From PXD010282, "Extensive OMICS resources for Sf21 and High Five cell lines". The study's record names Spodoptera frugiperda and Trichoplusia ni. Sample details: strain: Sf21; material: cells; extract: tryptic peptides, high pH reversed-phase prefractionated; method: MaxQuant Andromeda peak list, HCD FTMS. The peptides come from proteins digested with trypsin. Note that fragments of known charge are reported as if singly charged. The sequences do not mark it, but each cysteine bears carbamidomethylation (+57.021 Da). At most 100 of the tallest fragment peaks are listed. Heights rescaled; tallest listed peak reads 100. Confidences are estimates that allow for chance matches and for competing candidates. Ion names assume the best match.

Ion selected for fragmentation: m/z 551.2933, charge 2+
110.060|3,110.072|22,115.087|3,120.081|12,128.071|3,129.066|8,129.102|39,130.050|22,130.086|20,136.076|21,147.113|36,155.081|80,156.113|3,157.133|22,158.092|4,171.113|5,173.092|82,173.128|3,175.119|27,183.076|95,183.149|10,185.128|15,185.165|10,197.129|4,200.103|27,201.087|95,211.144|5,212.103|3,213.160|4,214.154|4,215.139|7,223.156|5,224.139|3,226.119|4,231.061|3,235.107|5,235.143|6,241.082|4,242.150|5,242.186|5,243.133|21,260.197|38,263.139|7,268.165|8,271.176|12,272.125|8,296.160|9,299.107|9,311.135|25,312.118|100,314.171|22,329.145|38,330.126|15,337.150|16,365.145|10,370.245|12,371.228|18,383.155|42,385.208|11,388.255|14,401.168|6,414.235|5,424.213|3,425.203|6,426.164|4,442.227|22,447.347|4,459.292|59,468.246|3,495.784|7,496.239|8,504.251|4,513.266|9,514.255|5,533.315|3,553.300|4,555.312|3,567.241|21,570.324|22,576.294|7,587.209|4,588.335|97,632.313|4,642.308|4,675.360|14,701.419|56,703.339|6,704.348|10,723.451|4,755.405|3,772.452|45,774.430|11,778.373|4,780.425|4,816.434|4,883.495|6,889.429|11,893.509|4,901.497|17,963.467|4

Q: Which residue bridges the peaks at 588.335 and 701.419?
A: The two peaks differ by 113.084; this matches leucine or isoleucine (L/I), residue mass 113.084.

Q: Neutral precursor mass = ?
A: Evaluating 2 × (m/z − 1.00728) gives 1100.572 Da.

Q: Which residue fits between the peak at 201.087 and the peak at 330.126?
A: A gap of 129.039 fits glutamate (E), residue mass 129.043.

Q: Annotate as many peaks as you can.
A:
m/z 312.118: b3-H2O
m/z 588.335: y5
m/z 201.087: b2
m/z 183.076: b2-H2O
m/z 173.092: a2
m/z 459.292: y4
m/z 701.419: y6
m/z 772.452: y7
m/z 383.155: b4-H2O
m/z 129.102: y1-H2O
m/z 260.197: y2
m/z 329.145: EAQ internal
m/z 147.113: y1
m/z 200.103: AQ internal
m/z 311.135: EAQ-H2O internal
m/z 157.133: AI-CO internal
m/z 442.227: IEAQ internal
m/z 570.324: y5-H2O
m/z 314.171: EAI internal
m/z 243.133: IE internal
m/z 130.086: y1-NH3
m/z 371.228: y3-NH3
m/z 901.497: y8
m/z 330.126: b3
m/z 185.128: AI internal
m/z 388.255: y3
m/z 370.245: y3-H2O
m/z 385.208: AEAI internal
m/z 296.160: EAI-H2O internal
m/z 272.125: AEA internal
m/z 496.239: b5-H2O
m/z 215.139: IE-CO internal
m/z 401.168: b4
m/z 883.495: y8-H2O
m/z 242.150: QI internal
m/z 242.186: y2-H2O
m/z 514.255: b5
m/z 214.154: QI-CO internal

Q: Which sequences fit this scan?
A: EAEAIEAQIK [0.99]

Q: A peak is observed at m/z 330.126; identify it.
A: Identity of m/z 330.126: b3 - the first 3 residues (EAE), charge 1+.

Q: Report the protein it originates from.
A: Far upstream element-binding protein 3 isoform X1 (LOC118277075, A0A9R0ERN0, Spodoptera frugiperda), residues 658 to 667.